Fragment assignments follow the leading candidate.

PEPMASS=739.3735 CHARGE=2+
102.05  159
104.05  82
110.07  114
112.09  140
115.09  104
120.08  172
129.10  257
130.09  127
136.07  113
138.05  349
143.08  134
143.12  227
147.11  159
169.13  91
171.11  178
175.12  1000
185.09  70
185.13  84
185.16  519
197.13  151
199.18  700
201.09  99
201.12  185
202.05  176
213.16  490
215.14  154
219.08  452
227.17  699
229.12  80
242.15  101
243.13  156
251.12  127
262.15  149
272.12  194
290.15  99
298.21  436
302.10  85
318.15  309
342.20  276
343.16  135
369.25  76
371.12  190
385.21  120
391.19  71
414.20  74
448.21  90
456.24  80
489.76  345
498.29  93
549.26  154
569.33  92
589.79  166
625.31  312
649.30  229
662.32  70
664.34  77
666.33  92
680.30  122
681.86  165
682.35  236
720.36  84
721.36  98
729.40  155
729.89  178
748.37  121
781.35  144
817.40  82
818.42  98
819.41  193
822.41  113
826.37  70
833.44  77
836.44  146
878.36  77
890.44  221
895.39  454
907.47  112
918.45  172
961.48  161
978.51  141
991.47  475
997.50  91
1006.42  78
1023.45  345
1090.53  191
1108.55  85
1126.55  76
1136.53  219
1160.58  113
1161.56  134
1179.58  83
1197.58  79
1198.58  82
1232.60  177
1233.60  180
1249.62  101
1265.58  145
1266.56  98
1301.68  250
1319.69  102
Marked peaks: [(175.12, "y1 +R"), (262.15, "y2 +S"), (391.19, "y3 +E"), (448.21, "y4 +G"), (549.26, "y5 +T"), (680.30, "y6 +M"), (781.35, "y7 +T"), (895.39, "y8 +N"), (1023.45, "y9 +Q"), (1136.53, "y10 +L"), (1265.58, "y11 +E"), (213.16, "b2 +VL"), (342.20, "b3 +E"), (878.36, "y8-NH3"), (1006.42, "y9-NH3"), (1198.58, "b11-H2O"), (185.16, "a2"), (102.05, "Imm-E"), (104.05, "Imm-M"), (112.09, "Imm-R-NH3")]
Possible sequences:
  VLELQNTMTGESR | 90%
PTMs: none
Molecular formula: C60H104N18O23S
Calculated monoisotopic mass: 1476.7242 Da
Error: +5.5 ppm
Intensity explained: 26%
Cleavages seen: 11 of 12
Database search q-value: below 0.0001
Protein: Tyrosine-protein phosphatase non-receptor type (PTPN2, A0A671V6E3)
Species: Sparus aurata

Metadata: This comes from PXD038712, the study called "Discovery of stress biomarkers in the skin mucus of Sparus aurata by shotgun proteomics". The origin of the sample is Sparus aurata. Recorded for this sample: material: skin mucus; treatment: hypoxia. Protease for the digest: trypsin. Acquired on Q Exactive.